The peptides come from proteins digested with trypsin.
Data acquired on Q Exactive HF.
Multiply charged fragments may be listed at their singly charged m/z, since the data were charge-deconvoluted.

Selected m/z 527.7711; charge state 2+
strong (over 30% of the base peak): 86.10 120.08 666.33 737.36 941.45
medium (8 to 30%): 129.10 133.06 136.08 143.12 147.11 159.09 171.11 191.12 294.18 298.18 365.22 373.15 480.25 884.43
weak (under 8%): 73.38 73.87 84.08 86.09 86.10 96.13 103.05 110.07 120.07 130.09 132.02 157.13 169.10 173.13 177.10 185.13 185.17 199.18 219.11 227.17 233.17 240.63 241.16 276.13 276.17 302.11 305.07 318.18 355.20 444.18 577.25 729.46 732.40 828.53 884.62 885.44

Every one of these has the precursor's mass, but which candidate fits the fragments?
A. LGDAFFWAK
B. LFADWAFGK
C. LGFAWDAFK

Answer: C
Matched ions (b and y): 4 for A, 2 for B and 11 for C.

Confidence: confident, 99%
Fragment annotation:
84.08 → immonium K-NH3
86.10 → immonium L/I
120.08 → immonium F
129.10 → y1-H2O
130.09 → y1-NH3
143.12 → a2
147.11 → y1
159.09 → immonium W
171.11 → b2
191.12 → internal FA-CO
219.11 → internal FA
240.63 → y4²⁺
276.13 → internal GFA
294.18 → y2
302.11 → internal WD
318.18 → b3
365.22 → y3
373.15 → internal AWD
444.18 → internal AWDA
480.25 → y4
666.33 → y5
737.36 → y6
884.43 → y7
941.45 → y8